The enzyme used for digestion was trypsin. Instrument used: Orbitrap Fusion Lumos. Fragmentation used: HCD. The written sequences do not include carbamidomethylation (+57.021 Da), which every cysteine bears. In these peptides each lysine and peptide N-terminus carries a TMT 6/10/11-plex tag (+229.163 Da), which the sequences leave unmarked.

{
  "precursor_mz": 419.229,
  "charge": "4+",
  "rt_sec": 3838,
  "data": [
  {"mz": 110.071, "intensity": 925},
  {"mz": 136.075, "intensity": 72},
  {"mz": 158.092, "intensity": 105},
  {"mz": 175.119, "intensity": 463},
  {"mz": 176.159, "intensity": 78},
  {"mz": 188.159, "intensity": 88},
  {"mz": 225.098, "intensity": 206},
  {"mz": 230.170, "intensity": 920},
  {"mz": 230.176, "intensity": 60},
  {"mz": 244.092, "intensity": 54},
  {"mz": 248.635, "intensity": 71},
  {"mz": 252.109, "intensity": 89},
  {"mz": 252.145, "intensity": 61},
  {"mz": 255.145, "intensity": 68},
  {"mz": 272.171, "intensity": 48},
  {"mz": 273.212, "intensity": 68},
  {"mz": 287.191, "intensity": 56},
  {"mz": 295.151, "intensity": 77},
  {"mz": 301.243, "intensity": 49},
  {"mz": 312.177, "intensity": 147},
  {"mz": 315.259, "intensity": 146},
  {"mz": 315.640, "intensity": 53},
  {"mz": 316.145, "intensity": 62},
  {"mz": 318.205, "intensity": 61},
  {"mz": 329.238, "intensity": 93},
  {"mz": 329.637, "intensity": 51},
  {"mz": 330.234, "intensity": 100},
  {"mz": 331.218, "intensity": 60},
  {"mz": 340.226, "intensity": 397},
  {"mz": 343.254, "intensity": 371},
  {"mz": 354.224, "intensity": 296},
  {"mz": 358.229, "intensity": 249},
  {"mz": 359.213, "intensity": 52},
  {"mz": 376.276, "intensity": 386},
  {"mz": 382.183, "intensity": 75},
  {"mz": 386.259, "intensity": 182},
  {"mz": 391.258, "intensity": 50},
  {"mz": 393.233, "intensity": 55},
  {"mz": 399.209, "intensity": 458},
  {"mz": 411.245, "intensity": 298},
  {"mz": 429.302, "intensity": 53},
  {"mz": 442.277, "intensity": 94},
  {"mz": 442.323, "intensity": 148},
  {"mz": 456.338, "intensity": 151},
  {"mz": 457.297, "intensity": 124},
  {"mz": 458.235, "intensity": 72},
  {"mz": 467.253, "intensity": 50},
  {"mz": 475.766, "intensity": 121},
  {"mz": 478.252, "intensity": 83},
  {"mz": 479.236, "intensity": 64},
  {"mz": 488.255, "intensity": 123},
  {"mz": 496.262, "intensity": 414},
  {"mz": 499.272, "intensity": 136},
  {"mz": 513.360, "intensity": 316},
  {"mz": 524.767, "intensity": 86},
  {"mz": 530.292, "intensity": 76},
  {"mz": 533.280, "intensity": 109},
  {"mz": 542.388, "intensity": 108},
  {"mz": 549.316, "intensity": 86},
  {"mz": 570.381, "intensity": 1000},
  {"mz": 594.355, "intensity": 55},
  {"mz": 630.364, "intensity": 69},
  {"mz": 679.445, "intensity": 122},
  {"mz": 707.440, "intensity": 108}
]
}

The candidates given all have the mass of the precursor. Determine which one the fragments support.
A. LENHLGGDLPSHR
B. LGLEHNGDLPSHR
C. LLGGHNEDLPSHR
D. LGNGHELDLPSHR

LLGGHNEDLPSHR (C).

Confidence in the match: 99%
Peaks accounted for: 175.119 -> y1, 312.177 -> y2, 399.209 -> y3, 496.262 -> y4, 248.635 -> y4(2+), 343.254 -> b1, 456.338 -> b2, 513.360 -> b3, 570.381 -> b4, 707.440 -> b5, 354.224 -> b5(2+), 411.245 -> b6(2+), 475.766 -> b7(2+), 533.280 -> b8(2+), 158.092 -> y1-NH3, 295.151 -> y2-NH3, 382.183 -> y3-NH3, 478.252 -> y4-H2O, 479.236 -> y4-NH3, 467.253 -> b7-NH3(2+), 524.767 -> b8-NH3(2+), 315.259 -> a1, 542.388 -> a4, 679.445 -> a5, 225.098 -> SH internal, 244.092 -> NE internal, 252.109 -> HN internal, 110.071 -> imm H, 230.170 -> intact tag